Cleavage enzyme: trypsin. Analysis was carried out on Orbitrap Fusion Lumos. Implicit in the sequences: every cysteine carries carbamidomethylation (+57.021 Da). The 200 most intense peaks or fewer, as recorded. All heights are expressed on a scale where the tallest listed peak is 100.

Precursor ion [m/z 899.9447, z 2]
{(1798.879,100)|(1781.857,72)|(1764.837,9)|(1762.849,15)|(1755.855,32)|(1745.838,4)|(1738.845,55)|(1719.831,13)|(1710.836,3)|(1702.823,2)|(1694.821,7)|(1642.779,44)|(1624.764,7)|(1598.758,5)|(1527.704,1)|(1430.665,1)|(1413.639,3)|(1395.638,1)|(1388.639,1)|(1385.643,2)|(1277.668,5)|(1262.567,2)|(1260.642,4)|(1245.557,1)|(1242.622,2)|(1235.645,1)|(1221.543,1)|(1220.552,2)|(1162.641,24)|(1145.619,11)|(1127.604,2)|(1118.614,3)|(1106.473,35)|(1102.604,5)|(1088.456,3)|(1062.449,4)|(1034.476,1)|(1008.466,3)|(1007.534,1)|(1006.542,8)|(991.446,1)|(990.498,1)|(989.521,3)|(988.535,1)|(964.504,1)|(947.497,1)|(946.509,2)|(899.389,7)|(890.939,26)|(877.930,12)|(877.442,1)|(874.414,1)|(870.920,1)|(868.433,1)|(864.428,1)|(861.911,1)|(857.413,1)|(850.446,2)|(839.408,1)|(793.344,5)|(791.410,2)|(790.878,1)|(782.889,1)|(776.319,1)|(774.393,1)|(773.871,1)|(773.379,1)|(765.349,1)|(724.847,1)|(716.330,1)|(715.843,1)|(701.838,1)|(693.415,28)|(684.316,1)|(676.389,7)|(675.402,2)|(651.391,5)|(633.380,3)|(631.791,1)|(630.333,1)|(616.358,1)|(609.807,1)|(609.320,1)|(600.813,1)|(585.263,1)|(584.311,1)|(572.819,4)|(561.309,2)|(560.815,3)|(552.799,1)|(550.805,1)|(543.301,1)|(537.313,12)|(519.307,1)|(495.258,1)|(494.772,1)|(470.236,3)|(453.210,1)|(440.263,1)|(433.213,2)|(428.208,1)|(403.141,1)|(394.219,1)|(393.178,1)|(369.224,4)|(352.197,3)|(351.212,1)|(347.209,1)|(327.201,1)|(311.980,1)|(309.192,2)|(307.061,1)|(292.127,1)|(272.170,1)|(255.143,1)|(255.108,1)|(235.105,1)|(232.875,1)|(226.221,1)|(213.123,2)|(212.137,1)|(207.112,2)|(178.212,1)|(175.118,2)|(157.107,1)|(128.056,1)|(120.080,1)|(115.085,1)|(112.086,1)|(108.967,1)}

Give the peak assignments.
112.086	imm(R-NH3)
120.080	imm(F)
157.107	y1-H2O
175.118	y1
207.112	a2
235.105	b2
255.143	y2-NH3
272.170	y2
292.127	b3
351.212	y3-H2O
352.197	y3-NH3
369.224	y3
393.178	b4
440.263	y4
470.236	int(DRPT)
494.772	y9-H2O++
495.258	y9-NH3++
537.313	y5
572.819	y10-H2O++
630.333	y11-H2O++
631.791	b11++
676.389	y6-NH3
693.415	y6
765.349	a7
776.319	b7-NH3
782.889	y14++
791.410	y7-NH3
793.344	b7
890.939	parent-H2O++
988.535	y9-H2O
989.521	y9-NH3
991.446	b9
1006.542	y9
1088.456	b10-H2O
1106.473	b10
1145.619	y10-NH3
1162.641	y10
1245.557	b11-NH3
1260.642	y11-NH3
1262.567	b11
1277.668	y11
1413.639	b13-NH3
1430.665	b13
1527.704	b14
1624.764	b15
1694.821	y15-NH3
1798.879	parent

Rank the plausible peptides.
SFGTEDRPTDRPAPPR
Confidence: very high
Next best: n/a